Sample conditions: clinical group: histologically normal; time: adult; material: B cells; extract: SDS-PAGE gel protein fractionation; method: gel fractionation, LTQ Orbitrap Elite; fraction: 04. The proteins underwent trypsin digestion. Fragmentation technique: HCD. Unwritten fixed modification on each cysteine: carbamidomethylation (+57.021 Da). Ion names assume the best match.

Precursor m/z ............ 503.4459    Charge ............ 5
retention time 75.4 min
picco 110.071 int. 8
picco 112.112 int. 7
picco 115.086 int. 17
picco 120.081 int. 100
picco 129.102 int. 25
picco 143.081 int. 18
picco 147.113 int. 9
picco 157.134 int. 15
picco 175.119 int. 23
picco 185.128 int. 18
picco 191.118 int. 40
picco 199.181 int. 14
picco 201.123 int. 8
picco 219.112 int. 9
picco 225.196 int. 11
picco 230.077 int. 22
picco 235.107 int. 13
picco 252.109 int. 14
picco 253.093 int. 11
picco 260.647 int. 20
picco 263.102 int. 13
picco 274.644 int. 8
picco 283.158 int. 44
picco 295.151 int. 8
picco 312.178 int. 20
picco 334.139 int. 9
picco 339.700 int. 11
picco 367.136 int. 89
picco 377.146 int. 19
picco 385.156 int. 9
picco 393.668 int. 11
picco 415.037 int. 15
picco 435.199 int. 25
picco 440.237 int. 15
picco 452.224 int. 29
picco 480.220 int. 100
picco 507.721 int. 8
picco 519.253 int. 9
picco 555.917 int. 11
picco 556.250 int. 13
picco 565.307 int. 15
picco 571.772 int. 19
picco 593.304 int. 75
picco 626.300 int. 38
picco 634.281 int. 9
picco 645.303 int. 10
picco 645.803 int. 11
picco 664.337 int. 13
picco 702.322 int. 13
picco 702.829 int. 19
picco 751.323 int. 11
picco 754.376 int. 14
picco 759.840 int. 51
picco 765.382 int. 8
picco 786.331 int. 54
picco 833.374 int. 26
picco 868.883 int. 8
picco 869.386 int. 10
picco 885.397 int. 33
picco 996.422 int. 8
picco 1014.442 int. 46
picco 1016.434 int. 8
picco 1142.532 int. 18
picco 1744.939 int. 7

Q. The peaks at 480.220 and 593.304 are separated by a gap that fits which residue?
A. A gap of 113.084 fits leucine or isoleucine (L/I), residue mass 113.084.

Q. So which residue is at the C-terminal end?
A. The residue is arginine (R).

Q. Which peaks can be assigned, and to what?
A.
y1 +R 175.119
y2 +H 312.178
y3 +Q 440.237
y5 +GE 626.300
y6 +C 786.331
y6²⁺ 393.668
y7 +V 885.397
y8 +E 1014.442
y8²⁺ 507.721
y9 +K 1142.532
y9²⁺ 571.772
y10²⁺ +F 645.303
y11²⁺ +N 702.322
y12²⁺ +D 759.840
y13²⁺ +F 833.374
y13³⁺ 555.917
b3 +GGH 252.109
b4 +D 367.136
b5 +I 480.220
b6 +I 593.304
y2-NH3 295.151
y6-NH3²⁺ 385.156
y8-H2O 996.422
y12-NH3²⁺ 751.323
a5 452.224
a6 565.307
AA-CO internal 115.086
AA internal 143.081
LA-CO internal 157.134
LA internal 185.128
AF-CO internal 191.118
AF internal 219.112
DN internal 230.077
FD-CO internal 235.107
HD internal 253.093
FD internal 263.102
AFD internal 334.139
FDN internal 377.146
NFKE internal 519.253
Imm-H 110.071
Imm-F 120.081
y13³⁺+i 556.250
y10²⁺+i 645.803
y11²⁺+i 702.829

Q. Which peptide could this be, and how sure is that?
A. GGHDIILAAFDNFKEVCGEQHR
Estimated confidence: 99%
Also possible: none in contention

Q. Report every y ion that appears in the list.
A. y1, y2, y3, y5, y6, y7, y8, y9, y10, y11, y12 and y13.

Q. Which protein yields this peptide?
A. Formin-like protein 1 (FMNL1, O95466), residues 284 to 305.

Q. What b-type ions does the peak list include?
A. b3, b4, b5 and b6.